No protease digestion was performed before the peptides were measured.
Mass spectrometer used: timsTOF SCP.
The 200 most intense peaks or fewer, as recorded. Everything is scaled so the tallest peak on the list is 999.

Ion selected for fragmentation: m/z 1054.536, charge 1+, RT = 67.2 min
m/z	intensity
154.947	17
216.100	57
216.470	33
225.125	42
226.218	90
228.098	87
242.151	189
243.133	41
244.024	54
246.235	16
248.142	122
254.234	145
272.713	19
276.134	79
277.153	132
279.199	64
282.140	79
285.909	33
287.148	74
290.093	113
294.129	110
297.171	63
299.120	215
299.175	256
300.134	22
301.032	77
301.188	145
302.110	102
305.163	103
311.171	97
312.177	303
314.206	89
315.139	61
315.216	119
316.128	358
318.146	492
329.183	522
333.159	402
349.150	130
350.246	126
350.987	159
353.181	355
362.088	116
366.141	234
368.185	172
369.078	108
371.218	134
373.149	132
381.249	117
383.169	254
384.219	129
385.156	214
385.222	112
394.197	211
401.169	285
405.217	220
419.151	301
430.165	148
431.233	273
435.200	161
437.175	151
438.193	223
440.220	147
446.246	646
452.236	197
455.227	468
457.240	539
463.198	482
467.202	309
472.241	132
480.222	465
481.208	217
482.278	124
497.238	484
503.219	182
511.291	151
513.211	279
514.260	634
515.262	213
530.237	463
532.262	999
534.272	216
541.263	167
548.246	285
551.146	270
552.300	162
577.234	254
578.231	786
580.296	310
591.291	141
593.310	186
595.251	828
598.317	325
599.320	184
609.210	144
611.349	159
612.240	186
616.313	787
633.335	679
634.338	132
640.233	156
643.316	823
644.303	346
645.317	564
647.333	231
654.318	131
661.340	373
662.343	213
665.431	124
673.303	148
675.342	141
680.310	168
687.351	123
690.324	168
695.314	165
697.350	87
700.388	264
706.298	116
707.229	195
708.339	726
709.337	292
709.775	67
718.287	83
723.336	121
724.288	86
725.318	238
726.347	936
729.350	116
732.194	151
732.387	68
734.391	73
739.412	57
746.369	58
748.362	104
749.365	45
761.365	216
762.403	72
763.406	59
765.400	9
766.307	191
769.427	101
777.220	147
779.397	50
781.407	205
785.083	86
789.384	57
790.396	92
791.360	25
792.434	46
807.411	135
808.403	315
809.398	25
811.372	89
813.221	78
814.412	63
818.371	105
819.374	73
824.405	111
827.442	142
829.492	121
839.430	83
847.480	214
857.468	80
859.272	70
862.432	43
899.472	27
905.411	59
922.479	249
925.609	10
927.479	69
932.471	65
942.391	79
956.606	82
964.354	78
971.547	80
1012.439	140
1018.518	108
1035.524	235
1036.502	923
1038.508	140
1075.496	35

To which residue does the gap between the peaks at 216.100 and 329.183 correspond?
The residue mass of leucine or isoleucine (L/I) is 113.084, which matches the gap of 113.083.

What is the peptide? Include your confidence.
SQIQGFFDI
How sure: 99%

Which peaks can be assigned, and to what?
394.197 -> y3, 541.263 -> y4, 726.347 -> y6, 839.430 -> y7, 216.100 -> b2, 329.183 -> b3, 457.240 -> b4, 514.260 -> b5, 661.340 -> b6, 808.403 -> b7, 708.339 -> y6-H2O, 440.220 -> b4-NH3, 497.238 -> b5-NH3, 643.316 -> b6-H2O, 644.303 -> b6-NH3, 790.396 -> b7-H2O, 791.360 -> b7-NH3, 905.411 -> b8-H2O, 301.188 -> a3, 633.335 -> a6, 1036.502 -> prec-H2O, 299.175 -> int(IQG), 333.159 -> int(QGF), 446.246 -> int(IQGF), 480.222 -> int(QGFF), 515.262 -> b5 M+1, 634.338 -> a6 M+1, 662.343 -> b6 M+1, 709.337 -> y6-H2O M+1, 809.398 -> b7 M+1

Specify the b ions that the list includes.
b2, b3, b4, b5, b6 and b7.